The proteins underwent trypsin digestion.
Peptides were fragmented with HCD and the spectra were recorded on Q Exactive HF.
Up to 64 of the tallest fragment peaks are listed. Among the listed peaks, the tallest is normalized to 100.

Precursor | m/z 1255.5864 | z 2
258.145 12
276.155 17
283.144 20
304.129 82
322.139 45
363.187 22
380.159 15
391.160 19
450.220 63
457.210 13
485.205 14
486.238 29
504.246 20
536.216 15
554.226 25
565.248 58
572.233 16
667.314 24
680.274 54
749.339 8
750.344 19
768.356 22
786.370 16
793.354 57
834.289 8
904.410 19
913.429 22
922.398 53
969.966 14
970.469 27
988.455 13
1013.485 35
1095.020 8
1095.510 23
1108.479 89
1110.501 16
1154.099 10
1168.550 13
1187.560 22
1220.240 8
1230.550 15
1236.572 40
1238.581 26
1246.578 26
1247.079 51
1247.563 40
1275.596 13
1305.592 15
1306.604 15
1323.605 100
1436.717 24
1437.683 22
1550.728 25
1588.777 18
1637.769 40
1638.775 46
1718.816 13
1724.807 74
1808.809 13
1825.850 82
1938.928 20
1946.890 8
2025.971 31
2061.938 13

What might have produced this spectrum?
SSFYSLTSSNISKWELDDSSEK (firm, 99%)

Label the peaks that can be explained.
{"276.155": "y2", "363.187": "y3", "450.220": "y4", "565.248": "y5", "680.274": "y6", "793.354": "y7", "922.398": "y8", "1108.479": "y9", "1236.572": "y10", "1323.605": "y11", "1550.728": "y13", "1637.769": "y14", "1724.807": "y15", "1825.850": "y16", "913.429": "y16(2+)", "1938.928": "y17", "969.966": "y17(2+)", "2025.971": "y18", "1013.485": "y18(2+)", "1095.020": "y19(2+)", "1168.550": "y20(2+)", "322.139": "b3", "485.205": "b4", "572.233": "b5", "786.370": "b7", "1187.560": "b11", "1588.777": "b14", "258.145": "y2-H2O", "1305.592": "y11-H2O", "1808.809": "y16-NH3", "904.410": "y16-H2O(2+)", "304.129": "b3-H2O", "554.226": "b5-H2O", "667.314": "b6-H2O", "768.356": "b7-H2O", "457.210": "a4", "1246.578": "precursor-H2O(2+)", "1247.079": "precursor-NH3(2+)", "970.469": "y17(2+) M+1", "1306.604": "y11-H2O M+1", "1638.775": "y14 M+1"}

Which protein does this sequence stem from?
Nuclear pore complex protein Nup133 (NUP133, Q8WUM0), residues 284 to 305.

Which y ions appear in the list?
y2, y3, y4, y5, y6, y7, y8, y9, y10, y11, y13, y14, y15, y16, y17, y18, y19 and y20.

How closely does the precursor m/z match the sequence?
The expected m/z is 1255.5821, making the error +3.4 ppm.